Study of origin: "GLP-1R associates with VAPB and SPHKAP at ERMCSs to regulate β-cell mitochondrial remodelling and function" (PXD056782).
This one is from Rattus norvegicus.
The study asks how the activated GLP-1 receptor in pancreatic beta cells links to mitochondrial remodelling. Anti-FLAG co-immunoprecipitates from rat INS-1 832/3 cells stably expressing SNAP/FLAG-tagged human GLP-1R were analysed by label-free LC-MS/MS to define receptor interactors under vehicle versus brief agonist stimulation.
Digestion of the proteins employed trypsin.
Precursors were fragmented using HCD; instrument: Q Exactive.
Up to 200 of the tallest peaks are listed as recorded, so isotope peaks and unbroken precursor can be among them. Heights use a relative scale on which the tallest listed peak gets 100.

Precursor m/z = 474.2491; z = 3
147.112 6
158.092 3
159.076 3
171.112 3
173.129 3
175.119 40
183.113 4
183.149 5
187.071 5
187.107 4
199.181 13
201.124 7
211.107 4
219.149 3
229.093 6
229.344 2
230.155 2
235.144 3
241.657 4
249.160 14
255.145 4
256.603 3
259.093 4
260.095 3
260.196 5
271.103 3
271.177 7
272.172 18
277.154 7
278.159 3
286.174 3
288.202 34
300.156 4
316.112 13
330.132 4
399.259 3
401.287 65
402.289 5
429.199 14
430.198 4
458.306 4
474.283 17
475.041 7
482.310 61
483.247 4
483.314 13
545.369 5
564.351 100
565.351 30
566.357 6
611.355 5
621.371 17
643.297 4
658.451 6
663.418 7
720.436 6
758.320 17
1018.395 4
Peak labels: 175.119: y1 +R | 288.202: y2 +I | 401.287: y3 +L | 564.351: y4 +Y | 663.418: y5 +V | 171.112: b2 +LG | 300.156: b3 +E | 429.199: b4 +E | 643.297: b6 +VD | 758.320: b7 +D | 158.092: y1-NH3 | 271.177: y2-NH3 | 159.076: int GE-CO | 187.071: int GE | 249.160: int YL-CO | 259.093: int EE | 277.154: int YL | 316.112: int GEE | 330.132: int VDD | 402.289: y3+i | 430.198: b4+i | 565.351: y4+i | 566.357: y4+2i
Suggested sequence: LGEEVDDVYLIR
ID confidence: secure
Monoisotopic mass: 1419.7246 Da; Species: Rattus norvegicus; Precursor neutral mass: 1419.725 Da; Order taken from the database: L1-G2, V5-D6